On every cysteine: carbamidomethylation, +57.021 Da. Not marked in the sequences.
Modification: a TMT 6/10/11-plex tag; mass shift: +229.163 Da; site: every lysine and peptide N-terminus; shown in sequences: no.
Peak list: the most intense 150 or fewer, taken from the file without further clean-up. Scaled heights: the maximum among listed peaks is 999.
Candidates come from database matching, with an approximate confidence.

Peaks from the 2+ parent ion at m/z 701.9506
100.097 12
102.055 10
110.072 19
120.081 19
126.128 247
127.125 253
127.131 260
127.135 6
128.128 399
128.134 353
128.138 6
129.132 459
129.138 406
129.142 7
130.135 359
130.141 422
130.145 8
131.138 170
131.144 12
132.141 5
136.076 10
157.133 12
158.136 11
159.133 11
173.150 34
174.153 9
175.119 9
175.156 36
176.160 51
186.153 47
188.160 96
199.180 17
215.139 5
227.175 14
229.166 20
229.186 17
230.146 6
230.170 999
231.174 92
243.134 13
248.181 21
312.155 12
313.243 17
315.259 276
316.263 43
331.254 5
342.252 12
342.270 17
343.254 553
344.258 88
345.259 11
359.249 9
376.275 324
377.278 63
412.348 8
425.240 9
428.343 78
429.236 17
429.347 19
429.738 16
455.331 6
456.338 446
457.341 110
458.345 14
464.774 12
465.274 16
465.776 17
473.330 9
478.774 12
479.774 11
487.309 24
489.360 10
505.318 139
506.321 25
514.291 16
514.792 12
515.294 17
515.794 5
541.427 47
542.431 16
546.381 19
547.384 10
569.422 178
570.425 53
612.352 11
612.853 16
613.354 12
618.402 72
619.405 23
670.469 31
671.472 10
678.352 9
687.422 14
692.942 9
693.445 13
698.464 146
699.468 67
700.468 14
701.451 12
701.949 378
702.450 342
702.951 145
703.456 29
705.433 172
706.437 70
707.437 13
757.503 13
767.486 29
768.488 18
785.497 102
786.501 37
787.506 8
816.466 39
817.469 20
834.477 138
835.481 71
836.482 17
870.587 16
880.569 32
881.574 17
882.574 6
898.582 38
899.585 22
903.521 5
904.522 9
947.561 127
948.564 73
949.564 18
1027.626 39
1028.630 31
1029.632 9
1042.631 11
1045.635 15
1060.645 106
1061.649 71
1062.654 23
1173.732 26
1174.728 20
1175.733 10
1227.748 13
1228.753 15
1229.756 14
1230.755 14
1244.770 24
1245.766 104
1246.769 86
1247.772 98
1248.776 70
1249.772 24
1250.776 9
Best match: LLIESLEK
Certainty: very strong
Chemical formula: C59[13C]8H117N11[15N]2O18 | Monoisotopic mass: 1401.8849 Da | Explained intensity: 88% | Backbone bonds with an ion: 7 of 7 | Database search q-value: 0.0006 | From protein: TBC1 domain family member 15 (Tbc1d15, Q9CXF4) | Location: 172-179 | Order not fixed by the main ion series: none
Labelled peaks:
ion	m/z
tag ion	230.170
b1	343.254
reporter ion	129.132
b2	456.338
reporter ion	130.141
reporter ion	129.138
reporter ion	128.128
p^2	701.949
reporter ion	130.135
reporter ion	128.134
p^2 iso1	702.450
y1	376.275
a1	315.259
reporter ion	127.131
reporter ion	127.125
reporter ion	126.128
b3	569.422
y4	705.433
reporter ion	131.138
b4	698.464
p^2 iso2	702.951
y2	505.318
y5	834.477
y6	947.561
b2 iso1	457.341
y7	1060.645
b5	785.497
tag ion iso1	231.174
b1 iso1	344.258
a2	428.343
y6 iso1	948.564
y3	618.402
y7 iso1	1061.649
y5 iso1	835.481
y4 iso1	706.437
b4 iso1	699.468
y1 iso1	377.278
b3 iso1	570.425
a3	541.427
a1 iso1	316.263
b7	1027.626
y5-H2O	816.466
b6	898.582
b5 iso1	786.501
b6-H2O	880.569
b7 iso1	1028.630
a4	670.469
p^2 iso3	703.456
b5-H2O	767.486
y2 iso1	506.321
y2-H2O	487.309
y3 iso1	619.405
y7 iso2	1062.654
b6 iso1	899.585
y5-H2O iso1	817.469
a2 iso1	429.347
y6 iso2	949.564
b5-H2O iso1	768.488
y6-H2O^2 iso1	465.776
internal LI-CO	199.180
y5 iso2	836.482
b6-H2O iso1	881.574
a6	870.587
a3 iso1	542.431
y6-H2O^2	465.274
b2 iso2	458.345
internal LI	227.175
y4-H2O	687.422
b4 iso2	700.468
p-H2O^2 iso1	693.445
a5	757.503
y4 iso2	707.437
internal IE	243.134
reporter ion	131.144
b1 iso2	345.259
y7-H2O	1042.631
a4 iso1	671.472
imm(E)	102.055
y1-NH3	359.249
p-H2O^2	692.942
b7 iso2	1029.632
b5 iso2	787.506
reporter ion	130.145
reporter ion	129.142
reporter ion	128.138
b6-H2O iso2	882.574
reporter ion	127.135
internal IE-CO	215.139
reporter ion iso1	132.141

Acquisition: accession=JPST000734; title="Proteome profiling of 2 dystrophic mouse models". Sampled organism(s): Mus musculus. Sample conditions: strain: C57BL/6 background; material: tibialis anterior muscle; health: mixed: healthy and Duchenne muscular dystrophy models; multiplexed genotypes: wild type, mdx, mdx52 (3 mice each); fraction: IEF fraction 58. Peptides were generated by digestion with trypsin. The instrument in this experiment was Q Exactive; ions were fragmented by HCD.